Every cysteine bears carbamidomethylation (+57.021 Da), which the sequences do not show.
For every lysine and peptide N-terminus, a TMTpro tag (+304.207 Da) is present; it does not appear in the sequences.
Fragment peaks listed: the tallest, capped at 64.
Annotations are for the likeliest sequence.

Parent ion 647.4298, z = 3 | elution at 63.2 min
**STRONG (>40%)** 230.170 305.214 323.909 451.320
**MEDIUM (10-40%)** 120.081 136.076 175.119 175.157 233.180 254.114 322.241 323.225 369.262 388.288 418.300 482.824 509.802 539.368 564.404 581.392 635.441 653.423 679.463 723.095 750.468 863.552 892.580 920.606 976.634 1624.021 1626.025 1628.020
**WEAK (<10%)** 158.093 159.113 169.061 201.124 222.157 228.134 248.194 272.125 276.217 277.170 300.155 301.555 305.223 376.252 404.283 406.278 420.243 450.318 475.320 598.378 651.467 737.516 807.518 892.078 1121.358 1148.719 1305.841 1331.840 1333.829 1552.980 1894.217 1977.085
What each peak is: {"300.155": "internal IDA", "305.214": "tag ion", "369.262": "b1++", "451.320": "y1", "482.824": "b3++", "539.368": "b4++", "564.404": "y2", "635.441": "y3", "653.423": "b6++", "737.516": "b1", "750.468": "y4", "863.552": "y5", "976.634": "y6", "1305.841": "b6"}
Top hit: KVQLIDALK
Conf.: near certain
Elemental formula: C71[13C]21H161N15[15N]6O22
Precursor mass error: +1.2 ppm
Matched intensity: 36%
Bond coverage: 7 of 8
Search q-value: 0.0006
Neutral mass: 1939.268 Da
Residues whose order the peaks leave open: V2-Q3

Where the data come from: The sample was prepared from Rattus norvegicus. The sample: material: whole brain. Protein digestion was performed with trypsin. Peptides were fragmented with HCD and the spectra were recorded on Orbitrap Fusion.